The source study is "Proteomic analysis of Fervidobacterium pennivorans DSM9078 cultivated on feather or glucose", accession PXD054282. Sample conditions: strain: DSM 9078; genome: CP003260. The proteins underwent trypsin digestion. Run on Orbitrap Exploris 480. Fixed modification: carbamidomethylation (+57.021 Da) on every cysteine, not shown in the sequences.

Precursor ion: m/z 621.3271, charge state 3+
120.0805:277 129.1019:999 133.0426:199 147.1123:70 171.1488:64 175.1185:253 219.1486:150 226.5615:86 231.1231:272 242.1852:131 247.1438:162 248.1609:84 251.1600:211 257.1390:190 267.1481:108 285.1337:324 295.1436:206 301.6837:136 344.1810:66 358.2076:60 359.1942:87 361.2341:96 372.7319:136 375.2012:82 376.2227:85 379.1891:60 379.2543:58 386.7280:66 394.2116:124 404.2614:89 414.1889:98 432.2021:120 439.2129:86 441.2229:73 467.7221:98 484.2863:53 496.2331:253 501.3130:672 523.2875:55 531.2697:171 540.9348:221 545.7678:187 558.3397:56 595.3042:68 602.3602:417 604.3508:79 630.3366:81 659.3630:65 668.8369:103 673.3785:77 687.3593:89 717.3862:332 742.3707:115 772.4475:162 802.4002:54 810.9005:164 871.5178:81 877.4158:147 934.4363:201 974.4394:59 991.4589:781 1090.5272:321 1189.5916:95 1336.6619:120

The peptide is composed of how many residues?
It has 16 residues.

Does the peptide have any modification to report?
Nope.

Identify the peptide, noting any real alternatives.
IKHFFVVGGCDTPTKR
Probability: 98%

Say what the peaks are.
175.1185 [y1], 404.2614 [y3], 501.3130 [y4], 251.1600 [y4++], 602.3602 [y5], 301.6837 [y5++], 717.3862 [y6], 359.1942 [y6++], 877.4158 [y7], 439.2129 [y7++], 934.4363 [y8], 467.7221 [y8++], 991.4589 [y9], 496.2331 [y9++], 1090.5272 [y10], 545.7678 [y10++], 1189.5916 [y11], 595.3042 [y11++], 1336.6619 [y12], 668.8369 [y12++], 742.3707 [y13++], 810.9005 [y14++], 540.9348 [y14+++], 242.1852 [b2], 673.3785 [b5], 772.4475 [b6], 386.7280 [b6++], 871.5178 [b7], 484.2863 [y4-NH3], 974.4394 [y9-NH3], 361.2341 [b3-H2O], 219.1486 [int(FV-CO)], 247.1438 [int(FV)], 257.1390 [int(HF-CO)], 267.1481 [int(FF-CO)], 285.1337 [int(HF)], 295.1436 [int(FF)], 394.2116 [int(FFV)], 432.2021 [int(HFF)], 531.2697 [int(HFFV)], 120.0805 [immonium F], 133.0426 [immonium C(cam)]